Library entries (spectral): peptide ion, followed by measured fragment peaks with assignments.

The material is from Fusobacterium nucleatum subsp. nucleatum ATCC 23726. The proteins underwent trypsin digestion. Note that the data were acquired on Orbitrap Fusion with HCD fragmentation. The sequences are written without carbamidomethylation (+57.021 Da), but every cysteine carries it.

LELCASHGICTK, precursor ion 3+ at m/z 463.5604
129.103 41 y1-H2O
130.087 17 y1-NH3
131.118 5
133.043 9 immonium C(cam)
136.076 6
141.066 2
143.118 16
147.113 53 y1
157.134 3
166.061 3
171.113 14
173.129 3
173.456 3
175.119 2
183.113 4
185.165 2
186.088 2
195.088 2
196.145 2
197.129 6
199.108 5
200.140 2
201.124 6
204.081 3
215.140 26 a2
217.132 2
218.150 4
225.099 2
225.124 2 b2-H2O
225.645 4
227.103 9
228.135 2
230.151 2 y2-H2O
231.150 2
232.076 2
234.124 4
240.135 2
243.135 10 b2
248.161 4 y2
251.106 2
251.151 19
254.151 2
258.146 5
266.126 5
273.161 5
274.123 3
276.156 3
276.172 15
277.156 3
282.121 2 internal-SHG
283.145 2
294.182 100
297.120 3
308.173 2 internal-HGI
315.131 2
318.182 5
319.108 2 internal-CAS
333.178 2
334.729 2
337.188 2
341.220 2
353.158 3 internal-ASHG
355.199 2
358.183 3 y6^2
365.194 3
373.209 28
379.210 28
385.155 3
393.189 5 y7-NH3^2
395.204 2 internal-SHGI
401.699 2 y7^2
407.266 6
408.192 9 y3
425.204 2
429.251 7
450.284 4
466.242 2
470.226 2
478.279 22
487.253 4
508.721 2 y9-NH3^2
513.189 3
517.233 5 y9^2
521.277 2 y4
558.290 7
563.368 3
578.299 13 y5
591.363 9
598.278 2
626.273 5
669.322 4
687.333 9
701.396 2
715.357 7 y6
724.302 2
800.418 4
802.390 7 y7
811.335 3
873.426 7 y8
1033.457 4 y9
Confidence: 99%

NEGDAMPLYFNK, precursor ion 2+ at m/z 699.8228
129.102 34 y1-H2O
130.086 11 y1-NH3
136.076 26 immonium Y
147.113 23 y1
149.170 7
149.179 6
157.061 13
159.092 4
171.077 17
173.129 28
173.452 6
181.061 17
183.149 22 internal-PL-CO
185.056 16
185.165 4
187.144 6
197.129 5
198.088 7
199.072 33
199.181 7
201.124 10
209.056 5
209.092 5
211.144 43 internal-PL
213.160 6
214.119 5
215.139 12
216.098 66 a2
217.137 27
226.083 37 b2-H2O
226.119 12
227.067 13 b2-NH3
227.176 9
228.171 5
229.119 5
242.077 5
243.134 15
243.146 4 y2-H2O
244.093 54 b2
244.130 12 y2-NH3
245.132 20
249.124 4
249.160 5
261.156 43 y2
262.119 6 internal-FN
266.077 5
282.109 5
283.145 16 internal-YF-CO
284.088 22 b3-NH3
291.167 5
299.136 5
301.115 7 b3
302.099 5 internal-EGD
311.140 9 internal-YF
312.083 13
327.131 7
342.185 7 internal-MPL
342.204 7
346.213 4
355.125 14
356.219 17
373.189 4
374.175 33
374.208 48 internal-PLY
380.121 4
381.105 5
382.089 10
383.120 11
391.198 5 y3-NH3
398.131 4 b4-H2O
399.115 13 b4-NH3
408.225 49 y3
416.142 11 b4
425.183 5 internal-YFN
426.167 4
442.158 6
451.158 4
452.142 6
453.127 5
454.158 6
470.153 6 b5-NH3
487.178 6 b5
487.260 7
493.282 15
519.279 4
521.277 16 internal-PLYF
525.195 5
571.289 45 y4
618.294 8
635.320 8 internal-PLYFN
636.309 9
653.330 6
684.372 8 y5
758.405 5
764.399 10 y6-NH3
781.425 100 y6
912.466 15 y7
983.503 7 y8
1098.528 4 y9
1155.550 11 y10
Confidence: 99%

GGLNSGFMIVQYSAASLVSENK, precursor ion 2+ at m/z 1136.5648
159.092 22
171.113 10 internal-GL
173.444 10
173.455 72
175.090 17
175.119 16
183.150 11
201.124 22 internal-SL
202.082 19 internal-NS
212.103 12
213.160 12 internal-IV
215.139 9
217.137 10
226.119 15
228.134 56 b3
229.118 12
233.165 20
235.145 10
240.135 9
242.150 9
244.094 9 internal-EN
244.129 16 y2-NH3
258.109 9
258.146 10
259.105 16 internal-NSG
261.158 66 y2
263.140 12
286.140 9
292.130 23 internal-QY
297.155 9
300.192 11 internal-SLV
301.115 16
315.146 15
341.218 12 internal-IVQ
342.178 9 b4
355.161 9
358.209 16
371.230 10 internal-ASLV
372.189 17 y3-H2O
391.198 10 internal-VQY
406.172 14 internal-NSGF
412.183 9 b5-NH3
412.219 14
417.179 9
423.170 15 internal-SGFM
424.224 15
433.174 12
442.193 8
469.206 11 b6-NH3
474.236 13
477.232 100 y4
503.189 12
504.211 12
511.288 12
517.315 11
531.258 12
576.299 50 y5
588.280 11
598.262 12
615.289 13 b7-H2O
616.275 24 b7-NH3
650.303 8
688.392 9
689.324 8
689.385 21 y6
701.366 9
727.452 13
729.306 14
746.327 9 b8-H2O
747.316 25 b8-NH3
764.337 12 b8
776.415 38 y7
802.409 17
804.428 11
820.424 10 y15^2
828.504 10
832.408 11
847.453 23 y8
860.407 16 b9-NH3
869.549 8
887.484 13
918.492 17 y9
1005.521 35 y10
1046.607 12
1057.589 10
1161.630 15
1164.592 42
1168.584 39 y11
1278.637 11 y12-H2O
1279.622 20 y12-NH3
1296.642 18 y12
1297.646 20 y12+i
1378.704 10
1395.712 44 y13
1463.789 9
1467.783 20
1508.783 11 y14
1509.796 16 y14+i
1639.834 13 y15
1704.892 19
Confidence: 99%

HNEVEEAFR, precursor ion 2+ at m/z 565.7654
110.071 100 immonium H
110.075 1
112.087 1 immonium R-NH3
115.087 2
120.081 5 immonium F
129.102 7
130.086 4
136.076 2
138.066 3
143.118 4
147.113 5
155.082 2
155.093 3
156.077 3
158.092 5 y1-NH3
171.113 2
173.457 2
175.119 23 y1
190.098 2
191.118 1 internal-AF-CO
197.103 1
207.088 14
209.104 2
216.098 2 internal-NE-CO
217.134 2
219.113 1 internal-AF
224.114 3 a2
226.083 1 internal-NE-H2O
229.118 2 internal-EV
234.099 1 b2-H2O
235.083 9 b2-NH3
244.093 5 internal-NE
252.109 23 b2
253.093 2
259.093 2 internal-EE
262.130 3
271.176 1
278.114 2
280.141 3
288.203 2
294.182 3
302.099 2
305.161 5 y2-NH3
322.188 2 y2
330.130 2 internal-EEA
343.162 4 internal-NEV
347.168 2
358.161 2 internal-EVE
363.142 9 b3-H2O
364.125 3 b3-NH3
376.198 2 y3-NH3
381.152 5 b3
391.234 3
393.225 10 y3
429.198 1 internal-VEEA
435.199 3
448.256 6
450.283 4
452.226 1 a4
472.205 1 internal-NEVE
480.220 2 b4
484.738 1
493.743 5
522.267 10 y4
547.322 1
548.247 2
548.284 2
556.759 1 precursor-H2O^2
557.252 4 precursor-NH3^2
581.232 1
595.248 3
601.246 1
609.263 2 b5
618.361 2
619.365 2
632.337 3
633.299 1 y5-H2O
634.288 1 y5-NH3
651.310 11 y5
687.440 1
731.406 2
733.387 2
734.392 3
737.321 2
738.317 4
750.379 19 y6
783.437 1
809.341 1 b7
846.432 2
848.415 3
849.418 6
861.411 6 y7-H2O
879.421 25 y7
889.406 1
959.414 1
960.474 2
975.448 1 y8-H2O
976.438 10 y8-NH3
993.463 48 y8
1004.432 10
Confidence: 99%